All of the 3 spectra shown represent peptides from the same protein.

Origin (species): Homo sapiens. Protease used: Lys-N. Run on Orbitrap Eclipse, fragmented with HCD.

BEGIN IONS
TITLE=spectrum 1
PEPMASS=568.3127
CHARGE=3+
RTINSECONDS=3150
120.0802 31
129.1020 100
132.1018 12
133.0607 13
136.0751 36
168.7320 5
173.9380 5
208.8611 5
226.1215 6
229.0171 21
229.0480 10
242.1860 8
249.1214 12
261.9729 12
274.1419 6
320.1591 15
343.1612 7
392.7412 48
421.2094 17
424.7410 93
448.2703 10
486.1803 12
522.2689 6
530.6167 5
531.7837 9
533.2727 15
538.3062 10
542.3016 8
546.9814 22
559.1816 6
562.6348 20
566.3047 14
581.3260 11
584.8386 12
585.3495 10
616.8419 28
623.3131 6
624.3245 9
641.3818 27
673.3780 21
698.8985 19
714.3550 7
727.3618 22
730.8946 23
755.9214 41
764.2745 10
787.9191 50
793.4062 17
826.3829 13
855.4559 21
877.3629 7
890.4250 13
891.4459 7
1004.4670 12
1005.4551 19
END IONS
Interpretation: KNDLAVVDVRIGM(ox)TR
P(correct): 0.99
Next best: none found
Matched peaks: 226.1215 b2-NH3 | 343.1612 internal NDL | 392.7412 y7-CH4SO++ | 424.7410 y7++ | 531.7837 y9++ | 542.3016 b5 | 546.9814 precursor-CH4SO+++ | 562.6348 precursor-NH3+++ | 581.3260 y10++ | 584.8386 y11-CH4SO++ | 616.8419 y11++ | 624.3245 b6-NH3 | 641.3818 y12-CH4SO++ | 673.3780 y12++ | 698.8985 y13-CH4SO++ | 730.8946 y13++ | 755.9214 y14-CH4SO++ | 787.9191 y14++ | 855.4559 b8

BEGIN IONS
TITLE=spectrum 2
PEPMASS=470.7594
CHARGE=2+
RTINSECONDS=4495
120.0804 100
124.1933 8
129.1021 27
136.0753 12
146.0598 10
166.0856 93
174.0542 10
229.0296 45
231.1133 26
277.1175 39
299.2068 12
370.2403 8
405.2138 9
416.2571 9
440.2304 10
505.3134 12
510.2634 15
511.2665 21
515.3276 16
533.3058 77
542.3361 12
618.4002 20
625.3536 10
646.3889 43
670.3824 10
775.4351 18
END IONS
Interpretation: KGIAYIEF
P(correct): 0.99
Next best: none found
Matched peaks: 120.0804 Imm-F | 136.0753 Imm-Y | 166.0856 y1 | 277.1175 y2-H2O | 299.2068 b3 | 370.2403 b4 | 405.2138 internal GIAY | 505.3134 a5 | 533.3058 b5 | 646.3889 b6 | 775.4351 b7

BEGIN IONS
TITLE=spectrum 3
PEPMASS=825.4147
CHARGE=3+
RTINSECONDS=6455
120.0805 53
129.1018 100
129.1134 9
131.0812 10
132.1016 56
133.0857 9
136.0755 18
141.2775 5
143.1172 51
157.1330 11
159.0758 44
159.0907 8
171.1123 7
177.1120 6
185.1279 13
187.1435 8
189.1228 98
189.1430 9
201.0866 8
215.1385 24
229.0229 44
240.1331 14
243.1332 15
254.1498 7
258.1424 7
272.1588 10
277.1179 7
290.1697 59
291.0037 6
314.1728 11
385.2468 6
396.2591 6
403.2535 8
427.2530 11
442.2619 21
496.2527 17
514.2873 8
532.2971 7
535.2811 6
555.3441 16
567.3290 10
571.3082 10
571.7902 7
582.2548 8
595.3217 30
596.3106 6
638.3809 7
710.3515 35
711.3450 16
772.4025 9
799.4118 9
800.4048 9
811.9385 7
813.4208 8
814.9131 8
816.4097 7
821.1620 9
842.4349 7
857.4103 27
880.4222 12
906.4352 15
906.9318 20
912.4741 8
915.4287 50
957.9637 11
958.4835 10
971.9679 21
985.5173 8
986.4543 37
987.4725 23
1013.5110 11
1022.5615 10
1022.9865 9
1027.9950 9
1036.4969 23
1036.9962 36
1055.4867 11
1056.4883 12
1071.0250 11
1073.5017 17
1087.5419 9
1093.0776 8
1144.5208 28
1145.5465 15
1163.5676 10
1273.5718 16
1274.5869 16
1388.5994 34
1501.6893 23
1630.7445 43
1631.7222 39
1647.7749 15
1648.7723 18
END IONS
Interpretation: KFGYVDFESAEDLEKALELTGL
P(correct): 0.99
Next best: none found
Matched peaks: 120.0805 Imm-F | 131.0812 internal SA-CO | 132.1016 y1 | 136.0755 Imm-Y | 157.1330 internal AL-CO | 159.0758 internal SA | 171.1123 y2-H2O | 185.1279 internal AL | 187.1435 internal LT-CO | 189.1228 y2 | 201.0866 internal AE | 215.1385 internal LT | 240.1331 internal EK-H2O | 243.1332 internal LE | 258.1424 internal EK | 272.1588 y3-H2O | 277.1179 internal FE | 290.1697 y3 | 314.1728 internal ALE | 385.2468 y4-H2O | 403.2535 y4 | 427.2530 internal ALEL | 442.2619 internal LEKA | 496.2527 b4 | 514.2873 y5-H2O | 532.2971 y5 | 567.3290 a5 | 595.3217 b5 | 710.3515 b6 | 800.4048 y15-H2O++ | 857.4103 b7 | 906.4352 b16-H2O++ | 906.9318 b16-NH3++ | 915.4287 b16++ | 971.9679 b17++ | 986.4543 b8 | 1027.9950 b18-NH3++ | 1036.4969 b18++ | 1036.9962 b18++ isotope | 1055.4867 b9-H2O | 1056.4883 b9-H2O isotope | 1073.5017 b9 | 1144.5208 b10 | 1163.5676 b21-NH3++ | 1273.5718 b11 | 1388.5994 b12 | 1501.6893 b13 | 1630.7445 b14

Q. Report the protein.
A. Nucleolin (NCL, P19338).

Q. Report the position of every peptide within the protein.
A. KNDLAVVDVRIGMTR (333-347), KFGYVDFESAEDLEKALELTGL (348-369), KGIAYIEF (429-436).

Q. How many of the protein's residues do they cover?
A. Out of 710 residues, 45; that is 6%.